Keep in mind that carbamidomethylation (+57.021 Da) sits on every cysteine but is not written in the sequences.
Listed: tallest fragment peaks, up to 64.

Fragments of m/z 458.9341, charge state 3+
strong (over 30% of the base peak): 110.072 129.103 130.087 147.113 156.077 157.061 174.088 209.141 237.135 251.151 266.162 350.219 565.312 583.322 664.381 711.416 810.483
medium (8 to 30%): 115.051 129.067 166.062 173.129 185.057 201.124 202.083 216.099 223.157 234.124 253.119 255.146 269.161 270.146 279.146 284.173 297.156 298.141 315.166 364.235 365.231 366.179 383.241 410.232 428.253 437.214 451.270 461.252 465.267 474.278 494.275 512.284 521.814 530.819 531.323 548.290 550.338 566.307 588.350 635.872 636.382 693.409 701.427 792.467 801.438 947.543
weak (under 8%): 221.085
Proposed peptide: NSILHVKAEVHK, 99%
PTMs: none; Elemental formula: C61H103N19O17; Mass error: +1.8 ppm; Matched intensity: 77%; Bond coverage: 10 of 11; Protein match: G-protein coupled receptor 161 (GPR161, Q8N6U8); Location: 446-457; Residues whose order the peaks leave open: N1-S2
Interpreted peaks: 110.072: imm(H), 129.103: y1-H2O, 251.151: internal LH, 237.135: internal HV, 565.312: b5, 711.416: y6, 583.322: y5, 266.162: y2-H2O, 810.483: y7, 174.088: a2, 350.219: internal LHV, 209.141: internal HV-CO, 147.113: y1, 664.381: b6, 130.087: y1-NH3, 364.235: internal ILH, 202.083: b2, 383.241: y3, 284.173: y2, 173.129: internal SI-CO, 365.231: y3-H2O, 474.278: y8 2+, 693.409: y6-H2O, 465.267: y8-H2O 2+, 315.166: b3, 512.284: y4, 437.214: internal AEVH, 223.157: internal LH-CO, 636.382: a6, 531.323: y9 2+ M+1, 530.819: y9 2+, 494.275: y4-H2O, 297.156: b3-H2O, 451.270: internal SILH, 548.290: b5-NH3, 947.543: y8, 366.179: internal EVH, 185.057: b2-NH3, 428.253: b4, 201.124: internal SI, 298.141: b3-NH3, 521.814: y9-H2O 2+

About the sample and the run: The sample comes from Homo sapiens. Enzyme: trypsin. Ion dissociation was performed by HCD.